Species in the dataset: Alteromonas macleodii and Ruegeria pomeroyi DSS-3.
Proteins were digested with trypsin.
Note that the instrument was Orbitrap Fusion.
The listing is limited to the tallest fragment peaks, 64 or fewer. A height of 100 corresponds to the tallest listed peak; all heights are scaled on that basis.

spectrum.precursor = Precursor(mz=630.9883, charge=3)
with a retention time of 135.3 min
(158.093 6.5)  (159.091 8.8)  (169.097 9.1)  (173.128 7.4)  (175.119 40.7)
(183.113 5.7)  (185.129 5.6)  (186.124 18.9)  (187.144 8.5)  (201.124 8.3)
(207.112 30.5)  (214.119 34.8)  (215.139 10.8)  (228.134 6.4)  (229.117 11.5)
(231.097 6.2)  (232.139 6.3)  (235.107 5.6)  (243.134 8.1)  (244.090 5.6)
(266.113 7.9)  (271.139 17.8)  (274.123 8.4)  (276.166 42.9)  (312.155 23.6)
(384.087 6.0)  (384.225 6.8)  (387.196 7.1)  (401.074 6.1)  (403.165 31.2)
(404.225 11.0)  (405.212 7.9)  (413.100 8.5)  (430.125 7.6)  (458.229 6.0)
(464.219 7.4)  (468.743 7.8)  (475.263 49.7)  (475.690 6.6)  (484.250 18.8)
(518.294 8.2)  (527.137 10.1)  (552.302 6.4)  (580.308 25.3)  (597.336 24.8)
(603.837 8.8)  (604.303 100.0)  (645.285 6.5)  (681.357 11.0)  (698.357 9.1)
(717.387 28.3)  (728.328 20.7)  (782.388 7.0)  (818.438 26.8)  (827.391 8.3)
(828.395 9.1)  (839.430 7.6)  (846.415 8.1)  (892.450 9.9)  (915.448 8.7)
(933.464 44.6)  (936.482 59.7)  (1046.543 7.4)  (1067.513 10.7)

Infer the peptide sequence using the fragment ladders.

The precursor ion (m/z 630.9883, charge 3+) has a neutral mass of 1889.943 Da.

y series, read from the C-terminus, starting from water plus a proton (19.018):
y1 175.119: +156.101 = R
y2 276.166: +101.047 = T
y3 404.225: +128.059 = Q
y4 475.263: +71.038 = A
y5 604.303: +129.040 = E
y6 717.387: +113.084 = L/I
y7 818.438: +101.051 = T
y8 933.464: +115.026 = D
y9 1046.543: +113.079 = L/I
From the end of the y ladder to the whole peptide (MH+): 844.41 = a gap of unknown composition

The b ladder begins at 1.007 (a proton) and is read from the N-terminus:
b2 274.123: +273.116 = possibly C(+57.02) + L/I, or S + W
b3 403.165: +129.042 = E
b5 645.285: +242.120 = possibly E + L/I, or K + N, or N + Q

From b 645.285, y 1046.543 and the neutral mass: 200.13 = possibly L/I + S, or T + V

From these steps alone: [273.116]E[242.120][200.13]LDTLEAQTR. I and L are not distinguished.

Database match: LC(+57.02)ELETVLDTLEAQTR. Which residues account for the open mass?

Gap 273.116 -> LC(+57.02) (273.115)
Gap 242.120 -> LE (242.127)
Gap 200.13 -> TV (200.116)
Whole peptide: calculated 1889.940 Da, measured 1889.943.

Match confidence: 0.99
Ions assigned: {"y1-NH3+": 158.093, "int. TV-CO": 173.128, "y1+": 175.119, "int. TV-H2O": 183.113, "int. TL-CO": 187.144, "int. TV": 201.124, "int. TL": 215.139, "int. LD": 229.117, "int. ET": 231.097, "int. EL": 243.134, "b2+": 274.123, "y2+": 276.166, "y3-NH3+": 387.196, "b3+": 403.165, "y3+": 404.225, "y4+": 475.263, "y5+": 604.303, "b5+": 645.285, "y6+": 717.387, "b6-H2O+": 728.328, "y7+": 818.438, "b7-H2O+": 827.391, "y8-H2O+": 915.448, "y8+": 933.464, "y9+": 1046.543}